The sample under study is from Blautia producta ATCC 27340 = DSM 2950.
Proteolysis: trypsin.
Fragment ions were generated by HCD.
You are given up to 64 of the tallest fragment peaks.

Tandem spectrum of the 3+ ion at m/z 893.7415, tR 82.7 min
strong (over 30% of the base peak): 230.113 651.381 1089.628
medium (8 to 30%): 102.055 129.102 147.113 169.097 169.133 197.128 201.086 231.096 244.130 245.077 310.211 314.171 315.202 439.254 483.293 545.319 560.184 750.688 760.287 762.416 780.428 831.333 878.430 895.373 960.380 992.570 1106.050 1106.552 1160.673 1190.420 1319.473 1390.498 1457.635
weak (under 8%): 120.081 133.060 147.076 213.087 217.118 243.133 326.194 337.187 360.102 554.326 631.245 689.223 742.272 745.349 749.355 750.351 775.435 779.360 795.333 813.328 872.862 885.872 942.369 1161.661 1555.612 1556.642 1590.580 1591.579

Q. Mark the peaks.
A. 1089.63 (y11), 651.38 (y7), 483.29 (y5), 315.20 (y3), 780.43 (y8), 545.32 (y11(2+)), 197.13 (internal PV), 169.13 (internal PV-CO), 102.06 (E immonium), 201.09 (internal EA), 1319.47 (b12), 439.25 (internal PVLE), 760.29 (b7), 831.33 (b8), 762.42 (y8-H2O), 1160.67 (y12), 310.21 (internal PVL), 992.57 (y10), 129.10 (y1-H2O), 960.38 (b9), 1190.42 (b11), 147.11 (y1), 1390.50 (b13), 169.10 (internal AP), 245.08 (internal DE), 1591.58 (b15 iso1), 337.19 (internal PAPA), 326.19 (y7(2+)), 554.33 (y6), 631.25 (b6), 813.33 (b8-H2O), 243.13 (internal LE), 1590.58 (b15), 942.37 (b9-H2O), 360.10 (internal EDD)

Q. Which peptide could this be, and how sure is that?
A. {"GLSDEEEAEDDEAEAPVLEPAPAPAK": "almost certain, 99%"}

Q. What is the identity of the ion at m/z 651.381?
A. m/z 651.381 = y7; the last 7 residues (PAPAPAK), charge 1+.